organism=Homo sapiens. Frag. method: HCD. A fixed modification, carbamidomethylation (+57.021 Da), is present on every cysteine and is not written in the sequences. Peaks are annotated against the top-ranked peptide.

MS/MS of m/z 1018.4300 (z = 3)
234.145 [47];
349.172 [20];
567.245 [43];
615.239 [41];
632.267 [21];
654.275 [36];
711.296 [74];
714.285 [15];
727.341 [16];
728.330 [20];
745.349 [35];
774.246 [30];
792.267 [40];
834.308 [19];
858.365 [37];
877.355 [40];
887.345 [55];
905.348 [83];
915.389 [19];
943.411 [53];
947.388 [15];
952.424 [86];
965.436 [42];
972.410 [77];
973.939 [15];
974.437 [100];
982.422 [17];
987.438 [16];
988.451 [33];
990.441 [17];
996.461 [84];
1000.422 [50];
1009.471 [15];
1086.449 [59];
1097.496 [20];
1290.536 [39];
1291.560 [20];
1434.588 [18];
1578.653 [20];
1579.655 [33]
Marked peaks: y2 = 234.145; y3 = 349.172; y5 = 567.245; y6 = 654.275; y7 = 711.296; y8 = 858.365; y9 = 915.389; y10 = 972.410; y11 = 1086.449; y13 = 1290.536; y15 = 1434.588; y17 = 1578.653; b8 = 632.267; b9 = 745.349; b11 = 988.451; b8-NH3 = 615.239; b9-H2O = 727.341; b9-NH3 = 728.330; y17 isotope = 1579.655
Candidate: SGSNSGAAIGWGSASNAGSGSGFNGGFGSSMDSK, probability 90%
Molecular formula: C124H185N39O50S
Matched intensity: 45%
Protein match: TAR DNA-binding protein 43 (TARDBP, Q13148)
Location: 375-408
Precursor neutral mass: 3052.268 Da
Residues the ladder does not order: S1-A8, G10-W11, G12-A17, G18-S19, G20-S21, G22-F23, S30-M31, S33-K34